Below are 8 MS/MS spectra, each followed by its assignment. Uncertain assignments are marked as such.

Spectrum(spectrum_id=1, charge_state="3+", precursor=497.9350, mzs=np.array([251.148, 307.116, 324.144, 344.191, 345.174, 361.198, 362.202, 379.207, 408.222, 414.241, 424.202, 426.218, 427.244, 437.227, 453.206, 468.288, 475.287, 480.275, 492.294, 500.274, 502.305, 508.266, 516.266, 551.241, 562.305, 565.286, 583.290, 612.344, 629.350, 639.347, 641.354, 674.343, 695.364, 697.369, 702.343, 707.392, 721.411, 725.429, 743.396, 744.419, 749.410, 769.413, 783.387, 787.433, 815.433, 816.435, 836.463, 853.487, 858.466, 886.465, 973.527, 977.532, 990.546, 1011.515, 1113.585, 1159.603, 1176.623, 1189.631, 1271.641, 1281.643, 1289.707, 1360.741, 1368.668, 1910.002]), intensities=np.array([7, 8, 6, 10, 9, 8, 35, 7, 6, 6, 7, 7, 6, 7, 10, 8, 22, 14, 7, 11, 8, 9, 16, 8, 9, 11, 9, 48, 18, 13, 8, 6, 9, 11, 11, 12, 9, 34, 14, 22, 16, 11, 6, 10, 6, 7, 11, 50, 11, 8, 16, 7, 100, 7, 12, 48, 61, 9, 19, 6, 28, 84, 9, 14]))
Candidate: MALWHQLHINTK
Match confidence: 99%
Next best: n/a
Termini: one end was not made by the enzyme
Annotated peaks: internal-LH at 251.148, internal-WH at 324.144, y3-H2O at 344.191, y3-NH3 at 345.174, y3 at 362.202, internal-HQL at 379.207, y7^2+ at 427.244, internal-LWH at 437.227, y4 at 475.287, internal-QLHI at 492.294, internal-ALWH at 508.266, internal-HQLH at 516.266, internal-LWHQ at 565.286, y5 at 612.344, y6 at 725.429, y7-NH3 at 836.463, y7 at 853.487, y8-NH3 at 973.527, y8 at 990.546, y9-NH3 at 1159.603, y9 at 1176.623, y10 at 1289.707, y11 at 1360.741

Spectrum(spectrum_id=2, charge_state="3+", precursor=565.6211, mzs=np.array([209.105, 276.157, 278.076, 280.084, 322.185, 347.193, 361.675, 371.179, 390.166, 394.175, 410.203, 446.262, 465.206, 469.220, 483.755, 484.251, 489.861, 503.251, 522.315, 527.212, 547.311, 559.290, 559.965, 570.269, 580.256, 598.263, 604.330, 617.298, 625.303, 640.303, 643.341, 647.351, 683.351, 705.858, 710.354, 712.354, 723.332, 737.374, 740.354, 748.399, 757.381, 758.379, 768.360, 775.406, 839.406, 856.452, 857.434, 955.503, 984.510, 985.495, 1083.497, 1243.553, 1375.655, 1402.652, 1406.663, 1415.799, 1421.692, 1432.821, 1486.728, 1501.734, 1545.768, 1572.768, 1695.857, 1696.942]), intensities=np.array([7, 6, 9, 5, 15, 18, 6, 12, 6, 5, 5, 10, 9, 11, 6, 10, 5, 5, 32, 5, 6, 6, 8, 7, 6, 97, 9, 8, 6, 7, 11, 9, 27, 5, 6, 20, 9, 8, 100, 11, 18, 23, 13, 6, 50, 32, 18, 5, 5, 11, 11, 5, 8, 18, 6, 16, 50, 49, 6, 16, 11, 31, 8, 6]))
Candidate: none found

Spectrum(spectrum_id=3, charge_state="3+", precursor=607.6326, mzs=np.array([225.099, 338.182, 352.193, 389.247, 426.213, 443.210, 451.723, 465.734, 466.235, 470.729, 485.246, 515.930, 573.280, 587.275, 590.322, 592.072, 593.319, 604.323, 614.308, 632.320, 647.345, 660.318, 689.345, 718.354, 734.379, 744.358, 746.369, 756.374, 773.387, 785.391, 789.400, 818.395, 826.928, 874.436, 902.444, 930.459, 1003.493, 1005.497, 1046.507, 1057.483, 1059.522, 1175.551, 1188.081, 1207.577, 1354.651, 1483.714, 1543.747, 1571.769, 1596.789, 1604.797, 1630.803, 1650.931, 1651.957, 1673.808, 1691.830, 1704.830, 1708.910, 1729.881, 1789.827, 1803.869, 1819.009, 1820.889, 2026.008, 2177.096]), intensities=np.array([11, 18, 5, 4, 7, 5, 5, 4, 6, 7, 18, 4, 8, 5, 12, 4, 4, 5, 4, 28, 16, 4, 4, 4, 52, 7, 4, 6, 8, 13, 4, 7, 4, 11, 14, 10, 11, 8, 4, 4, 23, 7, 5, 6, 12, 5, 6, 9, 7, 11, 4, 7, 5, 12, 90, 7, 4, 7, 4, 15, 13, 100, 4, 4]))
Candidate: SHIFFWT(-h2o)WSGNSLTR
Match confidence: 35%
Next best: other, 65%
Annotated peaks: b2 at 225.099, b3 at 338.182, y3 at 389.247, y8-H2O^2+ at 451.723, b4 at 485.246, y5 at 590.322, a5 at 604.323, b5-H2O at 614.308, b5 at 632.320, y6 at 647.345, y11-NH3^2+ at 660.318, y7 at 734.379, b6 at 818.395, y8-H2O at 902.444, y9 at 1003.493, y12 at 1483.714, y13 at 1596.789, precursor at 1820.889

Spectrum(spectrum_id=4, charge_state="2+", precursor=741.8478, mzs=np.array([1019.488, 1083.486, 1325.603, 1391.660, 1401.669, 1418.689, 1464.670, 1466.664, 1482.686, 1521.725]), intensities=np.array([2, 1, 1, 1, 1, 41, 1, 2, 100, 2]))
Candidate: GWRPGSGFTNTM(ox)R
Match confidence: 60%
Next best: other, 40%
Annotated peaks: y10-CH4SO at 1019.488, y10 at 1083.486, precursor at 1482.686

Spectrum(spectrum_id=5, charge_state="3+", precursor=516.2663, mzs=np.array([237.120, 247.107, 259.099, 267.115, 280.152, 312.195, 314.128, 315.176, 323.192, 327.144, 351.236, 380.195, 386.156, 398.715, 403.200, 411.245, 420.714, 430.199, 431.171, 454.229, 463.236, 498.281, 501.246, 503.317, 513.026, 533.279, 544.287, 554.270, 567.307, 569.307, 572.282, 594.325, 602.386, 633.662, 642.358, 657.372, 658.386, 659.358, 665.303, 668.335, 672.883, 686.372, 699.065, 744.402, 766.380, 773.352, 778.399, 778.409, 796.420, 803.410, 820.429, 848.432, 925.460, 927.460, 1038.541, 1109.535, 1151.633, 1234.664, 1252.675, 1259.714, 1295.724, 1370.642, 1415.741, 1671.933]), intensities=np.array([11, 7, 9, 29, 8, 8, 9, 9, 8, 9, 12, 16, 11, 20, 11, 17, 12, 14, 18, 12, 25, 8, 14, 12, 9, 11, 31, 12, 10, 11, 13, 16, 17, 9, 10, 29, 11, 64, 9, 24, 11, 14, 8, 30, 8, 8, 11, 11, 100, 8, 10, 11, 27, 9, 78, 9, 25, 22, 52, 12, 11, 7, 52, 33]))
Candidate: MYTILEHTFHVR
Match confidence: 99%
Next best: n/a
Termini: one end was not made by the enzyme
Annotated peaks: a2 at 267.115, internal-LEH at 380.195, y6^2+ at 398.715, y3 at 411.245, y7-H2O^2+ at 454.229, y7^2+ at 463.236, y9-H2O^2+ at 567.307, y5 at 659.358, y6-H2O at 778.409, y6 at 796.420, y7 at 925.460, y8 at 1038.541, y9 at 1151.633, y10-H2O at 1234.664, y10 at 1252.675, y11 at 1415.741

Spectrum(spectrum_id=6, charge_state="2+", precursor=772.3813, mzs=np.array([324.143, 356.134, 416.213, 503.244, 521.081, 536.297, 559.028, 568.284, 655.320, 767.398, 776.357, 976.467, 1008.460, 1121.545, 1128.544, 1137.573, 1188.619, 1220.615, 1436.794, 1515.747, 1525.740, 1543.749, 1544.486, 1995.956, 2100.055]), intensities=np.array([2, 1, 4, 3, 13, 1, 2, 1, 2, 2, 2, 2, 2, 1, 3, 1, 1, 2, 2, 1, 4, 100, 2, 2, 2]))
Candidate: unidentified

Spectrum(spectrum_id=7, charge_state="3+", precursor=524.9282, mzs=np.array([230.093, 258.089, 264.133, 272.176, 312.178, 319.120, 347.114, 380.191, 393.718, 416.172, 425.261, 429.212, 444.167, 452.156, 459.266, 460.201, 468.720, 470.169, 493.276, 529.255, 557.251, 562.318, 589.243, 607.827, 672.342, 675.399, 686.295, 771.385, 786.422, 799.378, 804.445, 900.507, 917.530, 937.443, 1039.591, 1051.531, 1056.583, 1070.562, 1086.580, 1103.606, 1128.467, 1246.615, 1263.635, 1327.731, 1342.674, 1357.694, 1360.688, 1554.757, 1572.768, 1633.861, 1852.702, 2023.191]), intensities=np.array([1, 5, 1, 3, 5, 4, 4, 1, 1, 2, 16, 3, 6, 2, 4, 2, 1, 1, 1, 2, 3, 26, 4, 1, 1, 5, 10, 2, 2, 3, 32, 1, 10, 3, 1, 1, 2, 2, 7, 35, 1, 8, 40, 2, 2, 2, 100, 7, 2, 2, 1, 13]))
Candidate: ET(-h2o)PC(cam)WIEIHLHR
Match confidence: 60%
Next best: E(-h2o)TPC(cam)WIEIHLHR, 30%
These differ only in where the modification sits.
Annotated peaks, taking the likeliest candidate: internal-PC(cam)-CO at 230.093, internal-PC(cam) at 258.089, y2 at 312.178, internal-C(cam)W-CO at 319.120, internal-C(cam)W at 347.114, internal-EIH at 380.191, y6-H2O^2+ at 393.718, y3 at 425.261, internal-WIE at 429.212, internal-PC(cam)W at 444.167, b4-H2O at 452.156, y7^2+ at 459.266, internal-C(cam)WI at 460.201, b4 at 470.169, internal-IEIH at 493.276, internal-PC(cam)WI at 557.251, y4 at 562.318, internal-C(cam)WIE at 589.243, y10-NH3^2+ at 672.342, y5 at 675.399, internal-PC(cam)WIE at 686.295, internal-PC(cam)WIEI at 799.378, y6 at 804.445, y7-NH3 at 900.507, y7 at 917.530, y8-NH3 at 1086.580, y8 at 1103.606, y9-NH3 at 1246.615, y9 at 1263.635, y10-H2O at 1342.674, y10 at 1360.688, precursor at 1572.768

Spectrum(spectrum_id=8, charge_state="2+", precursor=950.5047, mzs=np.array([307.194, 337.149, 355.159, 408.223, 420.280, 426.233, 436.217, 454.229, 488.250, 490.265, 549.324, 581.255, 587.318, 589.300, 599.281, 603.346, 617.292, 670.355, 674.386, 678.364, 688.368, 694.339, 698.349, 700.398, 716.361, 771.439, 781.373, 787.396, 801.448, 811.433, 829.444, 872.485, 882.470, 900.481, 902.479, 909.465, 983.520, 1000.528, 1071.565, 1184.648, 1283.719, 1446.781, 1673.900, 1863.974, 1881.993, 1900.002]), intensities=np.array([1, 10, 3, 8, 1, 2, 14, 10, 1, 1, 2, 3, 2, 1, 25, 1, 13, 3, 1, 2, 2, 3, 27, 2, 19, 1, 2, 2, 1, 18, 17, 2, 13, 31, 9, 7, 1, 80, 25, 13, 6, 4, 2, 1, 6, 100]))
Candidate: T(-h2o)VVAEYAIALAQKHM(ox)TR
Match confidence: 25%
Next best: TVVAE(-h2o)YAIALAQKHM(ox)TR, 15%; other, 60%
These differ only in where the modification sits.
Annotated peaks, taking the likeliest candidate: y5-H2O at 670.355, y5 at 688.368, b7-H2O at 698.349, b7 at 716.361, a8 at 801.448, b8-H2O at 811.433, b8 at 829.444, a9 at 872.485, b9-H2O at 882.470, b9 at 900.481, y8-NH3 at 983.520, y8 at 1000.528, y9 at 1071.565, y10 at 1184.648, precursor at 1900.002

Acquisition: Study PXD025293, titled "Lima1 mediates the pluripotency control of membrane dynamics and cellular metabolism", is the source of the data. This one is from Mus musculus. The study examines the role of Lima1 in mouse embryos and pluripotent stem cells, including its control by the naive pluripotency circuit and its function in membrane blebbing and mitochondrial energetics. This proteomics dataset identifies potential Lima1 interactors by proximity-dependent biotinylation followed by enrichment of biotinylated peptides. Proximity-biotinylated lysates (1 mg) digested with LysC/trypsin; biotinylated peptides enriched with anti-biotin antibody beads; C18 Stage tips; nanoElute C18 90 min gradient; timsTOF Pro positive mode PASEF. The enzyme used for digestion was trypsin. Acquisition instrument: timsTOF Pro. Processing: isotope clusters collapsed and converted to charge 1; other peaks left as measured.